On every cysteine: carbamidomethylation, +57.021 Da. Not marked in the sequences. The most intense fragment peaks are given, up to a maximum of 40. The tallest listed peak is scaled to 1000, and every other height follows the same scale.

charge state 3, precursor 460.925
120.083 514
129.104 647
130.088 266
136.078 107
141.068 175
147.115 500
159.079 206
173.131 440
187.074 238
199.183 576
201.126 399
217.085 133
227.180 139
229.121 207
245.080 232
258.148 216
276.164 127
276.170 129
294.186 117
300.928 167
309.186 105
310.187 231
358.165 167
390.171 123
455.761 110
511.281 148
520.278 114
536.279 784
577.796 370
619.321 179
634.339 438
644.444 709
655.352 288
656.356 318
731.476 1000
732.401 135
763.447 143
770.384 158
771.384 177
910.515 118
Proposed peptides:
- ILDEFKVPYEK (0.99)
Formula: C66H101N13O19 | Monoisotopic mass: 1379.7337 Da | Share of listed intensity explained: 57% | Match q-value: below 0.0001 | Protein: N5-carboxyaminoimidazole ribonucleotide mutase (purE, A0AAW8R801) | Position in protein: 24-34 | Neutral mass: 1379.753 Da
Marked peaks: y(1) (147.115), y(4) (536.279), y(6) (763.447), y(7) (910.515), y(7) 2+ (455.761), y(8) 2+ (520.278), y(9) 2+ (577.796), y(10) 2+ (634.339), b(2) (227.180), y(1)-H2O (129.104), y(1)-NH3 (130.088), y(2)-H2O (258.148), y(8)-H2O 2+ (511.281), a(2) (199.183), int LD-CO (201.126), int DE-CO (217.085), int LD (229.121), int DE (245.080), int LDE (358.165), int PYE (390.171), imm. F (120.083), imm. Y (136.078)

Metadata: Sample conditions: material: bacterial cells; medium: meat simulation medium; time: exponential growth phase. The proteins had been digested by trypsin. Fragmentation by HCD; spectra measured on Q Exactive HF-X.